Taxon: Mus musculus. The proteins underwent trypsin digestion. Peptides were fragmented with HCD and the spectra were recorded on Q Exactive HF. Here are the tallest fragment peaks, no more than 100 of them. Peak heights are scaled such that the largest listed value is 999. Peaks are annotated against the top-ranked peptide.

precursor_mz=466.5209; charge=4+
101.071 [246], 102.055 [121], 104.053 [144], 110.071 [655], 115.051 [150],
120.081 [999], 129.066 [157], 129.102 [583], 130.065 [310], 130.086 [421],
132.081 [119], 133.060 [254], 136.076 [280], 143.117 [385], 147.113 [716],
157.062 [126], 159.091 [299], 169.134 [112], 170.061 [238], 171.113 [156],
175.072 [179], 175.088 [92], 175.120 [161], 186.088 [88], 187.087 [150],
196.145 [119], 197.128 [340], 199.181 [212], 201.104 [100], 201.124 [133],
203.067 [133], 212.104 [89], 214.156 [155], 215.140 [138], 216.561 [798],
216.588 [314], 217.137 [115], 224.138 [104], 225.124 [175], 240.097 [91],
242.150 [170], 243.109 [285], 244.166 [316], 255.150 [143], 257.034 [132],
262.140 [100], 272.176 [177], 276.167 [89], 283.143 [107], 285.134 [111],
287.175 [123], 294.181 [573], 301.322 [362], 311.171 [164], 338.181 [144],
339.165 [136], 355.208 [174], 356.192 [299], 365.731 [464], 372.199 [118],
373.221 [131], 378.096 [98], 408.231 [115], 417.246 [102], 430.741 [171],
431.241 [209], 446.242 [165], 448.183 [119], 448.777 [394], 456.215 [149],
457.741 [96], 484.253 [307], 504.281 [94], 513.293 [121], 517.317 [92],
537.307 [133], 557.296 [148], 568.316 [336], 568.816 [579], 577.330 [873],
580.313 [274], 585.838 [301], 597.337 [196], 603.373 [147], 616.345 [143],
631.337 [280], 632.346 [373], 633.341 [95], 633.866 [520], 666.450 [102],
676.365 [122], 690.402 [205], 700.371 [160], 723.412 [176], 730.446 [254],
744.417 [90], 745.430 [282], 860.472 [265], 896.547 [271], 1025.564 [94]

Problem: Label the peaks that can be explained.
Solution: 147.113 is y_1 +K | 294.181 is y_2 +F | 431.241 is y_3 +H | 215.140 is y_5+++ +VL | 896.547 is y_7 +PR | 448.777 is y_7++ | 513.293 is y_8++ +E | 577.330 is y_9++ +Q | 633.866 is y_10++ +I | 690.402 is y_11++ +L | 242.150 is b_2 +QL | 356.192 is b_4 +GG | 484.253 is b_5 +Q | 597.337 is b_6 +L | 129.102 is y_1-H2O | 130.086 is y_1-NH3 | 568.316 is y_9-H2O++ | 568.816 is y_9-NH3++ | 745.430 is y_12-H2O++ | 224.138 is b_2-H2O | 225.124 is b_2-NH3 | 338.181 is b_4-H2O | 339.165 is b_4-NH3 | 580.313 is b_6-NH3 | 101.071 is a_1 | 214.156 is a_2 | 115.051 is int GG | 143.117 is int LG-CO | 171.113 is int LG | 186.088 is int GQ | 243.109 is int GGQ | 285.134 is int HF | 603.373 is int PRVLH | 102.055 is immonium E | 110.071 is immonium H | 120.081 is immonium F

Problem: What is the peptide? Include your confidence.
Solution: {"QLGGQLIQEPRVLHFK": "near certain"}

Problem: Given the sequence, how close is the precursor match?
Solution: The m/z calculates to 466.5204, so the error is +1.0 ppm.

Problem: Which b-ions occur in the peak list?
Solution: b2, b4, b5 and b6.

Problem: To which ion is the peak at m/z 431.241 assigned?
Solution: You are looking at y_3 at m/z 431.241, which corresponds to the last 3 residues (HFK), charge 1+.